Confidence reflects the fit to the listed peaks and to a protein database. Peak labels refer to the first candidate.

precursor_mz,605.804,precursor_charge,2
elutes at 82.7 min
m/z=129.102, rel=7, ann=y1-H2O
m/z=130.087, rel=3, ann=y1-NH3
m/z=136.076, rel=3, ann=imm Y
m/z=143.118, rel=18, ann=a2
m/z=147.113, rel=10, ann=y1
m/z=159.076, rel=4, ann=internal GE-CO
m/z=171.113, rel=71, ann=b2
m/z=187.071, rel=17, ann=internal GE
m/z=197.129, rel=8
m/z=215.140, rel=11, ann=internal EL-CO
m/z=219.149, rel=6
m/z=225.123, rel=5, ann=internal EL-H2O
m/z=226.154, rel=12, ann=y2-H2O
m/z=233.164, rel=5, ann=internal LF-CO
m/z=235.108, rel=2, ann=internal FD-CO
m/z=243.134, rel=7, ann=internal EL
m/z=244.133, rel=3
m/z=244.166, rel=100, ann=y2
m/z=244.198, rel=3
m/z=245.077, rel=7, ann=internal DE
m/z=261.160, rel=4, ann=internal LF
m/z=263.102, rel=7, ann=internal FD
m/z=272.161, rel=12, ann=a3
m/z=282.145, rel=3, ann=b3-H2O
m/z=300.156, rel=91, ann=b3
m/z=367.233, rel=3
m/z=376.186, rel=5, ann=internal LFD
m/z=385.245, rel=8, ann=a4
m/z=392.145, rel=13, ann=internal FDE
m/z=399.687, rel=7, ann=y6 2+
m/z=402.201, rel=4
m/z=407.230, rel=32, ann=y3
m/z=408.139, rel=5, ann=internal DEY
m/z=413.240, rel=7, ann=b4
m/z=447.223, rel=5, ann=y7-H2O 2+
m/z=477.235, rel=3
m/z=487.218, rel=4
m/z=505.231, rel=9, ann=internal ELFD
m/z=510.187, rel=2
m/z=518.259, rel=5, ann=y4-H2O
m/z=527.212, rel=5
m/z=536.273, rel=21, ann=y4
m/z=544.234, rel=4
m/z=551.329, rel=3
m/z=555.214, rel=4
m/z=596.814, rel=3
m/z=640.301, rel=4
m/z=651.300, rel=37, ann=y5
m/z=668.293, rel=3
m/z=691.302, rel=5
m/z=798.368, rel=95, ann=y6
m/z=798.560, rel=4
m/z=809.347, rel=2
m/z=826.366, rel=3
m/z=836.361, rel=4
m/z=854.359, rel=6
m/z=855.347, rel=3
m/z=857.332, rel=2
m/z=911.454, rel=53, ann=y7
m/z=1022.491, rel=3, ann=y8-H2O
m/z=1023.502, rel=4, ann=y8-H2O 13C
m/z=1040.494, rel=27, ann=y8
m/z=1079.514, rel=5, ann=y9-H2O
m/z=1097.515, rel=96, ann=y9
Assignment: LGELFDEYPK
Certainty: 99%
Share of listed intensity explained: 90% | Cleavages seen: 9 of 9 | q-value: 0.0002 | Protein: 60S acidic ribosomal protein P0 (RvY_18550-1, A0A1D1W672) | Residues: 17-26 | Organism: Ramazzottius varieornatus | Observed mass: 1209.593 Da | Order not fixed by the main ion series: none

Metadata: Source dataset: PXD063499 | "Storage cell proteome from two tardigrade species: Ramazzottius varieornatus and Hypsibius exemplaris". Organisms in this study: Ramazzottius varieornatus and Hypsibius exemplaris. Protease used: trypsin. How were the spectra acquired? On Orbitrap Exploris 480, using HCD.